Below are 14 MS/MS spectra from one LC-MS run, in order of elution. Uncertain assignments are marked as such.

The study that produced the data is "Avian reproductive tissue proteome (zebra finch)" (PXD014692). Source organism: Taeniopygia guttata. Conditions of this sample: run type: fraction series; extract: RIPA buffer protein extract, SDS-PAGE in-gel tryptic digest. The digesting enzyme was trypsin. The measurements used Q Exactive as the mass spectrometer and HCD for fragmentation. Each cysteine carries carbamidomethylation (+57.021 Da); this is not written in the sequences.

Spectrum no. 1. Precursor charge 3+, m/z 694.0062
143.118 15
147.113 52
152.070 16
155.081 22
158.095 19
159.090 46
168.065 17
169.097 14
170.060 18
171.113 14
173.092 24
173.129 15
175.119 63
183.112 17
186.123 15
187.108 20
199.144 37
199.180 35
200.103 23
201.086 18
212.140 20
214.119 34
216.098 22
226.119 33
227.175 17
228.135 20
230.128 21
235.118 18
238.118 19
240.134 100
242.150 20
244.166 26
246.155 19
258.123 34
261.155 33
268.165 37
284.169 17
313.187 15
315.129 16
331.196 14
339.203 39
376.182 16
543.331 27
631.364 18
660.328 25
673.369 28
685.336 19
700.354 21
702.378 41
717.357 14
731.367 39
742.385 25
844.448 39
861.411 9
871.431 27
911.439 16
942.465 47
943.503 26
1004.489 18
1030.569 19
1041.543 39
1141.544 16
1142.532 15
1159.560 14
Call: WAVSEVQHHDGITGTESPK with an M+2 precursor
Confidence: 90%
Also possible: -
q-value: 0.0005
Labelled peaks:
y1+	147.113
imm W	159.090
a2+	230.128
y2+	244.166
b2+	258.123
y3-H2O+	313.187
y3+	331.196
y16++	861.411
y10+	1004.489
y11+	1141.544

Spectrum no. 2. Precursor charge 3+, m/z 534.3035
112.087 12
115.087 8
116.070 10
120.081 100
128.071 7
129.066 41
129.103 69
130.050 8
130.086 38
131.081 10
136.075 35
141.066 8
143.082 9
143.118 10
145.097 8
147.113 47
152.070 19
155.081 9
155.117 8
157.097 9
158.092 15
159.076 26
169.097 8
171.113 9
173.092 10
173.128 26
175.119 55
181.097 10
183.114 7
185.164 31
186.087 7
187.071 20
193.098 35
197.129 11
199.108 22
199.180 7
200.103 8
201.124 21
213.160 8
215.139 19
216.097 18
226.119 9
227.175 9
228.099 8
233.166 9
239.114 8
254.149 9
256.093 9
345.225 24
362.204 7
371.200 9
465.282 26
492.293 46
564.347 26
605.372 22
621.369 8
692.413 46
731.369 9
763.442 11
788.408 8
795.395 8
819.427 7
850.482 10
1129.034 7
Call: HTLLVGESASLFAVR with an M+1 precursor
Confidence: 99%
Also possible: -
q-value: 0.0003
Labelled peaks:
imm R-NH3	112.087
imm F	120.081
y1-NH3+	158.092
y1+	175.119
b2+	239.114
y3+	345.225
b4+	465.282
y4+	492.293
b5+	564.347
y5+	605.372
b6+	621.369
y6+	692.413
y7+	763.442
b8-H2O+	819.427
y8+	850.482

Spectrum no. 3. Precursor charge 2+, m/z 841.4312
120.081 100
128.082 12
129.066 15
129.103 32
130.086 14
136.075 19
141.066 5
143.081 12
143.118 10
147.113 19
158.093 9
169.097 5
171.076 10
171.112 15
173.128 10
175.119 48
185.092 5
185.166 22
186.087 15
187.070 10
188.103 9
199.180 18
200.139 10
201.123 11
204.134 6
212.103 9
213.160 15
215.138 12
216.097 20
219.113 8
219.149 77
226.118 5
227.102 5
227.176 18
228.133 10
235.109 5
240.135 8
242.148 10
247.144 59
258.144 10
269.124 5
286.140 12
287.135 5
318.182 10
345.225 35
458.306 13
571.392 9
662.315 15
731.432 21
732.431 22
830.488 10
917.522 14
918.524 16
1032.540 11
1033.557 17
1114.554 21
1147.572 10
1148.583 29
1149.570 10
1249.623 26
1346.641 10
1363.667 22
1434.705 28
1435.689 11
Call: VFAN(+0.98)TDDSVCLLGIR with an M+1 precursor
Confidence: 55%
Also possible: VFANTDDSVCLLGIR with an M+2 precursor (prob. 35%)
The extra dalton could be deamidation or an isotope peak.
Labelled peaks (first sequence):
imm F	120.081
internal LG-CO	143.118
y1-NH3+	158.093
internal LG	171.112
y1+	175.119
internal AN(+0.98)	187.070
internal LL-CO	199.180
internal FA	219.113
a2+	219.149
internal LL	227.176
b2+	247.144
b3+	318.182
y3+	345.225
y4+	458.306
y5+	571.392
y6+	731.432
y6+ M+1	732.431
y7+	830.488
y8+	917.522
y8+ M+1	918.524
y9+	1032.540
y10+	1147.572
y10+ M+1	1148.583
y12-NH3+	1346.641
y12+	1363.667
y13+	1434.705

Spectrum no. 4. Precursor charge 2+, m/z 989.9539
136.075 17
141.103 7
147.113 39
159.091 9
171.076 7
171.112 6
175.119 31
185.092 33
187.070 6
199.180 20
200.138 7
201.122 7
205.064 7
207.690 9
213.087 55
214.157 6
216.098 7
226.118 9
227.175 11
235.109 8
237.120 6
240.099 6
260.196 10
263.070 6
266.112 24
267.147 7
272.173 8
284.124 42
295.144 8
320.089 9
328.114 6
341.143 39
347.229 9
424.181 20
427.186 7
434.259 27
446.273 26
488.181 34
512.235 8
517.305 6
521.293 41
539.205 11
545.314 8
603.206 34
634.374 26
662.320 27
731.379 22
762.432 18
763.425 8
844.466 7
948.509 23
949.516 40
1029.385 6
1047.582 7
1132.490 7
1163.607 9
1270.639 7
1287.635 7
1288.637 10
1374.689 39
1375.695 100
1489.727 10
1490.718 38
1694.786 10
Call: DPAGM(+15.99)DPDDVWQLSSSLK with an M+2 precursor
Confidence: 99%
Also possible: -
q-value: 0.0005
Labelled peaks:
y1+	147.113
imm W	159.091
a2+	185.092
internal LS	201.122
internal GM(+15.99)	205.064
b2+	213.087
internal PAG	226.118
y2+	260.196
internal M(+15.99)D	263.070
b3-H2O+	266.112
b3+	284.124
internal GM(+15.99)D	320.089
internal DPD	328.114
b4+	341.143
y3+	347.229
b5-CH4SO+	424.181
y4+	434.259
b5+	488.181
y5+	521.293
b6-CH4SO+	539.205
b6+	603.206
y6+	634.374
y7+	762.432
y8+	948.509
y8+ M+1	949.516
b10+	1029.385
y9+	1047.582
y12+	1374.689
y12+ M+1	1375.695
y13+	1489.727
y13+ M+1	1490.718

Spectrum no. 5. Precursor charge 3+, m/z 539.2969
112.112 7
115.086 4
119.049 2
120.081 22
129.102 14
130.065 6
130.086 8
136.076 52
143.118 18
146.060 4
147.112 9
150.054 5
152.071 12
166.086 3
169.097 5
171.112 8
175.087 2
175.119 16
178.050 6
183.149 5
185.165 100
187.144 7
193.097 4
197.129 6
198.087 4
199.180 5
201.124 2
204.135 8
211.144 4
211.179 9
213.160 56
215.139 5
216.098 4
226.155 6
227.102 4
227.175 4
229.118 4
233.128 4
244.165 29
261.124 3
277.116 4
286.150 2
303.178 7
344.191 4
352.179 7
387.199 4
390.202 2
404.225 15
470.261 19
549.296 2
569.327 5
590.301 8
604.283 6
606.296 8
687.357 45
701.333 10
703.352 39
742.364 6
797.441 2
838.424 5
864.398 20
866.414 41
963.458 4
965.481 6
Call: GINTLVGYDLVPEPK with an M+1 precursor
Confidence: 80%
Also possible: another sequence or form (prob. 20%)
Labelled peaks:
y1-H2O+	129.102
y1-NH3+	130.086
imm Y	136.076
a2+	143.118
y1+	147.112
b2+	171.112
y2-H2O+	226.155
y2+	244.165
y4+	470.261
y5+	569.327
y7+	797.441

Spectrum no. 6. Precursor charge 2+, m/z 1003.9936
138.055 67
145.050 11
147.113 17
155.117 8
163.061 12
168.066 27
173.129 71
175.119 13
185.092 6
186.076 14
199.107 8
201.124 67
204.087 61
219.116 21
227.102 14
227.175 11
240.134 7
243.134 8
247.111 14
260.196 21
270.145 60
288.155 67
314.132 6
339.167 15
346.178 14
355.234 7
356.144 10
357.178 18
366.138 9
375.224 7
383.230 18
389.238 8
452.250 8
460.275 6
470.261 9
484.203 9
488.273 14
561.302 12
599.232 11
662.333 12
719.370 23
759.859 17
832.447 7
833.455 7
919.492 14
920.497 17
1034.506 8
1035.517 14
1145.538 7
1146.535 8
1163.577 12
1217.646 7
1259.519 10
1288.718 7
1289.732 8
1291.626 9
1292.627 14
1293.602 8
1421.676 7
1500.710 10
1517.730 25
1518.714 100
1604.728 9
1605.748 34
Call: SISLSPEEQDSLGTWDLK with an M+2 precursor
Confidence: 70%
Also possible: SISLSPEEQ(+0.98)DSLGTWDLK with an M+1 precursor (prob. 30%)
The extra dalton could be deamidation or an isotope peak.
Labelled peaks (first sequence):
y1+	147.113
a2+	173.129
internal SP	185.092
internal PE-CO	199.107
b2+	201.124
internal PE	227.102
y2+	260.196
b3-H2O+	270.145
b3+	288.155
internal SPE	314.132
internal PEE	356.144
y3+	375.224
b4-H2O+	383.230
a5+	460.275
b5-H2O+	470.261
internal PEEQ	484.203
b5+	488.273
y4+	561.302
internal PEEQD	599.232
y6+	719.370
y7+	832.447
y7+ M+1	833.455
y8+	919.492
y8+ M+1	920.497
y9+	1034.506
y9+ M+1	1035.517
y10-NH3+	1145.538
y10-NH3+ M+1	1146.535
y11+	1291.626
y11+ M+1	1292.627
y13+	1517.730
y14+	1604.728

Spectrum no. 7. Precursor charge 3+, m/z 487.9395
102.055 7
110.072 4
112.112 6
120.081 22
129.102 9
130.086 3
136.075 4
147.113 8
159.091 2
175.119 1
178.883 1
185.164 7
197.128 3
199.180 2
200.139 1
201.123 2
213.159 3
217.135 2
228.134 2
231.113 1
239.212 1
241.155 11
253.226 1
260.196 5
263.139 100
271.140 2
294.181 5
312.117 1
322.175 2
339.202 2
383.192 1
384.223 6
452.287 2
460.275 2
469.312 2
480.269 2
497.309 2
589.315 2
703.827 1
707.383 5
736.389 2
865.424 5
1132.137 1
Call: IVGNLVEFEAELK with an M+1 precursor
Confidence: 99%
Also possible: -
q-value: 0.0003
Labelled peaks:
imm E	102.055
imm F	120.081
y1-H2O+	129.102
y1-NH3+	130.086
y1+	147.113
a2+	185.164
b2+	213.159
y2+	260.196
internal VGN	271.140
b4+	384.223
y4+	460.275
a5+	469.312
b5+	497.309
y5+	589.315
y6+	736.389
y7+	865.424

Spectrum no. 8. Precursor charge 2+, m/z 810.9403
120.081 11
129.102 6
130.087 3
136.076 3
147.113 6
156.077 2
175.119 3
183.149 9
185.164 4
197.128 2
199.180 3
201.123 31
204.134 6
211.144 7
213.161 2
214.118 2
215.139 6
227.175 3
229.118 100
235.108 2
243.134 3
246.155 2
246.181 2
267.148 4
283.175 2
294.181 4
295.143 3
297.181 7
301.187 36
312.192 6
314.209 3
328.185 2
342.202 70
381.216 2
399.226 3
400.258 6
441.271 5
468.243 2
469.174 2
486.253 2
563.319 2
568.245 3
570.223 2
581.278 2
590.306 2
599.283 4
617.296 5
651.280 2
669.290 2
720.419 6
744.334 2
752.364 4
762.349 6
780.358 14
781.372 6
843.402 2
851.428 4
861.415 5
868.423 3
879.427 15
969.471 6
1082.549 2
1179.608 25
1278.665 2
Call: DLLVPLTSSMYVPGK with an M+1 precursor
Confidence: 99%
Also possible: -
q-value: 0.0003
Labelled peaks:
y1-H2O+	129.102
y1-NH3+	130.087
imm Y	136.076
y1+	147.113
internal PL-CO	183.149
internal LV-CO	185.164
internal VP	197.128
internal LL-CO	199.180
a2+	201.123
y2+	204.134
internal PL	211.144
internal LV	213.161
internal LT	215.139
internal LL	227.175
b2+	229.118
y3-H2O+	283.175
internal PLT-H2O	294.181
y3+	301.187
internal PLT	312.192
a3+	314.209
b3+	342.202
internal PLTS	399.226
y4+	400.258
b4+	441.271
internal SSMY	469.174
internal PLTSS	486.253
y5+	563.319
y11++	590.306
internal PLTSSM	617.296
y8+	868.423
y9+	969.471
y10+	1082.549
y11+	1179.608
y12+	1278.665

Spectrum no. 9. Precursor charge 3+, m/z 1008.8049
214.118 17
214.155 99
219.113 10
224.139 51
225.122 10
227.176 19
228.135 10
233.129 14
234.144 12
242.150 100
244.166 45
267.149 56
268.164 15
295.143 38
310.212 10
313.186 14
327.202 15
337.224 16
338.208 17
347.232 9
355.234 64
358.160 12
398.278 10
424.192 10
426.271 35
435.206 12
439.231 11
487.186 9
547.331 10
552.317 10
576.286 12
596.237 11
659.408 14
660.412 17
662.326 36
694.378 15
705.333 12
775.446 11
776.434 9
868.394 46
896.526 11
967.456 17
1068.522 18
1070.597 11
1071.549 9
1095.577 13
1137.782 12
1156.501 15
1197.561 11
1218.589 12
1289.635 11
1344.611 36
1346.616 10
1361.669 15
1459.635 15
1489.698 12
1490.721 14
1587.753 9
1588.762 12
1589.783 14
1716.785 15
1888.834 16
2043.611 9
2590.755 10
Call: QLIIEDPYYGN(+0.98)EKDFETVYEQCLR with an M+1 precursor
Confidence: 90%
Also possible: -
Labelled peaks:
a2+	214.155
b2-H2O+	224.139
b2-NH3+	225.122
internal LI	227.176
b2+	242.150
b3-H2O+	337.224
b3-NH3+	338.208
b3+	355.234
internal IED	358.160
y4+	576.286
internal PYYGN(+0.98)	596.237
b6-H2O+	694.378
y5+	705.333
y6+	868.394
y7+	967.456
y8+	1068.522
y18++	1156.501
y9+	1197.561
y10+	1344.611
y11+	1459.635
y12+	1587.753
y12+ M+1	1588.762
y13+	1716.785
y15+	1888.834

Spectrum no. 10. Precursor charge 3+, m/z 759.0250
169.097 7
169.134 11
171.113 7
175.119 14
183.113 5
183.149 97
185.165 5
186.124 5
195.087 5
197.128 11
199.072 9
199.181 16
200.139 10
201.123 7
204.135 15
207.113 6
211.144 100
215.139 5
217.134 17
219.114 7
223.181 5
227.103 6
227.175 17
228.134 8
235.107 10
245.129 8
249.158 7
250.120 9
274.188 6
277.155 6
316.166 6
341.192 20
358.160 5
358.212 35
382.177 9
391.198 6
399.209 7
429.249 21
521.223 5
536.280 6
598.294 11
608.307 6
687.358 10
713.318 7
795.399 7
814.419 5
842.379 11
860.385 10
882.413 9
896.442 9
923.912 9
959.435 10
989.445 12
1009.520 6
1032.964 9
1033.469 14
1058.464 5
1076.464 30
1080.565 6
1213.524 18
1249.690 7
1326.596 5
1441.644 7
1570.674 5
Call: (+26.02)-LAFAYLEDLHSEFDEQHGK
Confidence: 85%
Also possible: another sequence or form (prob. 15%)
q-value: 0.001
Labelled peaks:
a2+	183.149
y2-H2O+	186.124
internal HG	195.087
y2+	204.135
internal AY-CO	207.113
b2+	211.144
internal AF	219.114
internal AY	235.107
internal YL-CO	249.158
internal YL	277.155
y3+	341.192
internal LED	358.160
b3+	358.212
internal FAY	382.177
b4+	429.249
internal YLED	521.223
y5+	598.294
y6+	713.318
y14++	842.379
y7+	860.385
y15++	923.912
y16++	959.435
y8+	989.445
y17++	1032.964
y17++ M+1	1033.469
y9-H2O+	1058.464
y9+	1076.464
y10+	1213.524
y11+	1326.596
y12+	1441.644
y13+	1570.674

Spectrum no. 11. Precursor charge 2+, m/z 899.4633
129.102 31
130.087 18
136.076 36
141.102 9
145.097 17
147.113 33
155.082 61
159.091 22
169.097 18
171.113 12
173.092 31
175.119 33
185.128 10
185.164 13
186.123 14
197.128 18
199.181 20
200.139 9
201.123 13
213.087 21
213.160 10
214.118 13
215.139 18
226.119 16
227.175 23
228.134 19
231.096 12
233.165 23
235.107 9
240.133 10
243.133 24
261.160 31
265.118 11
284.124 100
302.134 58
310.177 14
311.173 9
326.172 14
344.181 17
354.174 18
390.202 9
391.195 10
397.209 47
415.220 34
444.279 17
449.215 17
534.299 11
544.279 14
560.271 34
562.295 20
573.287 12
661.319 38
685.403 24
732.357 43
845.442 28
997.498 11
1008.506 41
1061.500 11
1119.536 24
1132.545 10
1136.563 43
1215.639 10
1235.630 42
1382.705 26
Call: ATELFVQYLATYSYK with an M+1 precursor
Confidence: 99%
Also possible: -
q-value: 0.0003
Labelled peaks:
y1-H2O+	129.102
y1-NH3+	130.087
imm Y	136.076
a2+	145.097
y1+	147.113
b2-H2O+	155.082
b2+	173.092
internal LA	185.128
internal VQ-CO	200.139
internal TE-H2O	213.087
internal EL-CO	215.139
internal VQ	228.134
internal TE	231.096
internal LF-CO	233.165
internal EL	243.133
internal LF	261.160
internal TY	265.118
b3-H2O+	284.124
b3+	302.134
y2+	310.177
internal TEL-H2O	326.172
internal TEL	344.181
internal ELF	390.202
internal VQY	391.195
y3+	397.209
b4+	415.220
b5-H2O+	544.279
y4+	560.271
y5+	661.319
y6+	732.357
y7+	845.442
y8+	1008.506
y9-NH3+	1119.536
y9+	1136.563
y10+	1235.630
y11+	1382.705

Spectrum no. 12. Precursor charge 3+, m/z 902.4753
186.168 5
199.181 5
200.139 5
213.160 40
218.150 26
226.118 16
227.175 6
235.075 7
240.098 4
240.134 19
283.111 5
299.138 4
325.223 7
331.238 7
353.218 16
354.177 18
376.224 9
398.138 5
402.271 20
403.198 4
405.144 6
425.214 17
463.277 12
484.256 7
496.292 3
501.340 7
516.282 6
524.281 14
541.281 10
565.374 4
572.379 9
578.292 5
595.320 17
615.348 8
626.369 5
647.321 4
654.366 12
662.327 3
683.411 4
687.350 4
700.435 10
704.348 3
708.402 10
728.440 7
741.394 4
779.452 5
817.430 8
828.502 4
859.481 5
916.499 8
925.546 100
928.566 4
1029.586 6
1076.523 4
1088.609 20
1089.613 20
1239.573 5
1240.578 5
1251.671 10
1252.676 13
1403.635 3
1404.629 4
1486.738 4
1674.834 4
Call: LVYPAALMGISTSM(+15.99)YYPQQAVAIAK with an M+3 precursor
Confidence: 99%
Also possible: -
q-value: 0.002
Labelled peaks:
y2-H2O+	200.139
b2+	213.160
y2+	218.150
internal PQ	226.118
internal SM(+15.99)	235.075
internal PAA	240.134
y3+	331.238
internal PAAL	353.218
internal PQQ	354.177
b3+	376.224
internal SM(+15.99)Y	398.138
y4+	402.271
internal YPAA	403.198
internal PQQA	425.214
y9++	463.277
internal PAALM	484.256
y5+	501.340
internal PQQAV	524.281
internal PAALMG	541.281
y6+	572.379
internal PQQAVA	595.320
b6+	615.348
y7-NH3+	683.411
y7+	700.435
b7+	728.440
y8+	828.502
b8+	859.481
b9+	916.499
y9+	925.546
b10+	1029.586
y10+	1088.609
y10+ M+1	1089.613
y11+	1251.671
y11+ M+1	1252.676

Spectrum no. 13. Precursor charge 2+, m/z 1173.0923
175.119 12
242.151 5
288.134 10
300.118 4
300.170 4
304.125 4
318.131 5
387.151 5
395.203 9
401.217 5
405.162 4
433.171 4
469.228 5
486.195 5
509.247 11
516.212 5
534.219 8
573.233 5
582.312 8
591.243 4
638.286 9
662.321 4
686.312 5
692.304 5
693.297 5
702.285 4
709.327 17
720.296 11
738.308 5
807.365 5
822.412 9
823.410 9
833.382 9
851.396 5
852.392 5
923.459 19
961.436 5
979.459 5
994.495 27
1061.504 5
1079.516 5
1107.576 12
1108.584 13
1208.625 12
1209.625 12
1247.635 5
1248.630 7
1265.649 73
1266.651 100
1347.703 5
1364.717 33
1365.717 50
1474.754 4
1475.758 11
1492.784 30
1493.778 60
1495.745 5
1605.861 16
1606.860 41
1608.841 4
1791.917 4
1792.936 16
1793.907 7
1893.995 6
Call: FSSETWLQVGTLATLAENGYR with an M+2 precursor
Confidence: 99%
Also possible: -
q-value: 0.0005
Labelled peaks:
y1+	175.119
internal LQ	242.151
internal TW	288.134
internal SET-H2O	300.118
internal WL	300.170
b3-H2O+	304.125
internal SET	318.131
y3+	395.203
internal TWL	401.217
internal SSET	405.162
b4-H2O+	433.171
y4+	509.247
b5-H2O+	534.219
y5+	638.286
y6-NH3+	692.304
y6+	709.327
b6-H2O+	720.296
b6+	738.308
y7+	822.412
y7+ M+1	823.410
b7-H2O+	833.382
b7+	851.396
b7+ M+1	852.392
y8+	923.459
b8-H2O+	961.436
b8+	979.459
y9+	994.495
b9-NH3+	1061.504
y10+	1107.576
y10+ M+1	1108.584
y11+	1208.625
y11+ M+1	1209.625
y12-H2O+	1247.635
y12-NH3+	1248.630
y12+	1265.649
y12+ M+1	1266.651
y13-NH3+	1347.703
y13+	1364.717
y13+ M+1	1365.717
y14-H2O+	1474.754
y14-NH3+	1475.758
y14+	1492.784
y14+ M+1	1493.778
y15+	1605.861
y15+ M+1	1606.860

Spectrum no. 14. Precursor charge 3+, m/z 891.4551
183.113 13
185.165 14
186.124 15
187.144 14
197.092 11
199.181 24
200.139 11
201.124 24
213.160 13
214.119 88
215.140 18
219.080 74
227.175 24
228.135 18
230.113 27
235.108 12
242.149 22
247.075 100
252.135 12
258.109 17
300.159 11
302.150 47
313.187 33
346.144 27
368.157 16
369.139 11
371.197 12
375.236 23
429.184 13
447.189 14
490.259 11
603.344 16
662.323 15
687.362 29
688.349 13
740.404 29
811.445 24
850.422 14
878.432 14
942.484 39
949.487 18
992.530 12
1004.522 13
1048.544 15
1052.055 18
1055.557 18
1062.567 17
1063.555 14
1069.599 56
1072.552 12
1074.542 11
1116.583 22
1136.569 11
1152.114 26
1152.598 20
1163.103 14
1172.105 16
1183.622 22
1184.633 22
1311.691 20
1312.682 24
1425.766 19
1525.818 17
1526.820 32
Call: DMVTQAQQ(+0.98)EITLQQIMAHLDSIR with an M+2 precursor
Confidence: 25%
Also possible: DMVTQAQ(+0.98)QEITLQQIMAHLDSIR with an M+2 precursor (prob. 25%); DMVTQAQQEITLQQIMAHLDSIR with an M+3 precursor (prob. 20%); DMVTQAQQEITLQ(+0.98)QIMAHLDSIR with an M+2 precursor (prob. 15%)
The extra dalton could be deamidation or an isotope peak.
Labelled peaks (first sequence):
a2+	219.080
b2+	247.075
b3+	346.144
y3+	375.236
b4-H2O+	429.184
b4+	447.189
y4+	490.259
y5+	603.344
y6+	740.404
y7+	811.445
y8+	942.484
y17-NH3++	1004.522
y18++	1048.544
y9+	1055.557
y20++	1163.103
y10+	1183.622
y10+ M+1	1184.633
y11+	1311.691
y13+	1525.818
y13+ M+1	1526.820